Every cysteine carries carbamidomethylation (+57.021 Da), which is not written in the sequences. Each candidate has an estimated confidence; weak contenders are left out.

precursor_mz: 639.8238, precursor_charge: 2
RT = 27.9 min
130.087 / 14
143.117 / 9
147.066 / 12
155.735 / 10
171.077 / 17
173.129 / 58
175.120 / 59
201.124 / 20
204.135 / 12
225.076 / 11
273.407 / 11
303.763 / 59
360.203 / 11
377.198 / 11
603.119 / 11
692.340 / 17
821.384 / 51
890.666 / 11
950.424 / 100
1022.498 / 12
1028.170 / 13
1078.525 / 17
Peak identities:
m/z 175.120: y(1) +R
m/z 377.198: y(3) +AM
m/z 692.340: y(6) +SVE
m/z 821.384: y(7) +E
m/z 950.424: y(8) +E
m/z 1078.525: y(9) +K
m/z 201.124: b(2) +SL
m/z 173.129: a(2)
Call: SLKEESVEAMR, very strong, 99%
Modified residues: none
Error: +3.5 ppm
Explained intensity: 61%
Cleavages seen: 6 of 10
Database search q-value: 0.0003
Species: Equus caballus
Measured neutral mass: 1277.633 Da
Stretches of unproven order: S1-L2, S6-E8, A9-M10

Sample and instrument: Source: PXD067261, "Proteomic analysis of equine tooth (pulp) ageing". The biological source of the sample is Equus caballus. Recorded for this sample: material: dental pulp of cheek tooth; extract: guanidine hydrochloride extract. The peptides come from proteins digested with trypsin. For these measurements the instrument was Q Exactive HF.